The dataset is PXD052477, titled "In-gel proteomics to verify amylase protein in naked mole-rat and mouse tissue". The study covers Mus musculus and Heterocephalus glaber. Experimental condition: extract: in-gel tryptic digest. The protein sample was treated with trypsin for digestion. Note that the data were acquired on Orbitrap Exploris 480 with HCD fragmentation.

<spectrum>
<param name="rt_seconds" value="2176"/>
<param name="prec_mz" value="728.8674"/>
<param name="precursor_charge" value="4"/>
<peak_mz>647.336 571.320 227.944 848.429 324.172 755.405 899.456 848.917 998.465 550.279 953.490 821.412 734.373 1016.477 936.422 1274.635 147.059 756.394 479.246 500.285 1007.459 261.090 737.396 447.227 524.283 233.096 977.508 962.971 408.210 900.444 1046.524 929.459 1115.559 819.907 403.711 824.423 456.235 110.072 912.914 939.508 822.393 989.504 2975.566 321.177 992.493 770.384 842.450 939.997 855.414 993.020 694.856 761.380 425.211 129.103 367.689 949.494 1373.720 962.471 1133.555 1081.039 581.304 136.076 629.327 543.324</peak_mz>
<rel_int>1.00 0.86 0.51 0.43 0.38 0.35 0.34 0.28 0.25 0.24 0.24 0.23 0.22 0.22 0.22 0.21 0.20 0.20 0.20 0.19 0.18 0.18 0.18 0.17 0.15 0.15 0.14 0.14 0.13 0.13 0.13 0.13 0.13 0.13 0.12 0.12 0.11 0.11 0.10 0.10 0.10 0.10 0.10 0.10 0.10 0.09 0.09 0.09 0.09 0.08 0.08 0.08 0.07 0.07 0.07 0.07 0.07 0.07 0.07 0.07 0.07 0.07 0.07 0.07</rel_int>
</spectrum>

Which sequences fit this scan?
RLTEAPSC(pam)SVSISHVGPIADSSPAASSSK [probable, 90%]

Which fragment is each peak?
ion	m/z
imm. H	110.072
y(1)-18	129.103
y(3)	321.177
y(7)^2	324.172
y(8)^2	367.689
y(4)	408.210
int. SISH	425.211
y(5)	479.246
b(4)	500.285
a(5)	543.324
y(6)	550.279
b(5)	571.320
y(7)-18	629.327
y(7)	647.336
y(8)	734.373
b(7)-18	737.396
b(7)	755.405
b(14)-18^2	761.380
b(14)^2	770.384
b(15)^2	819.907
y(9)	821.412
b(16)^2	848.429
y(19)^2	899.456
b(8)	929.459
y(10)	936.422
y(20)-18^2	939.997
b(18)^2	953.490
y(21)^2	992.493
b(9)-18	998.465
y(11)	1007.459
b(9)	1016.477
b(20)^2	1046.524
b(21)-18^2	1081.039
b(10)	1115.559
b(22)^2	1133.555
y(14)	1274.635

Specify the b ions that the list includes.
b4, b5, b7, b8, b9, b10, b14, b15, b16, b18, b20 and b22.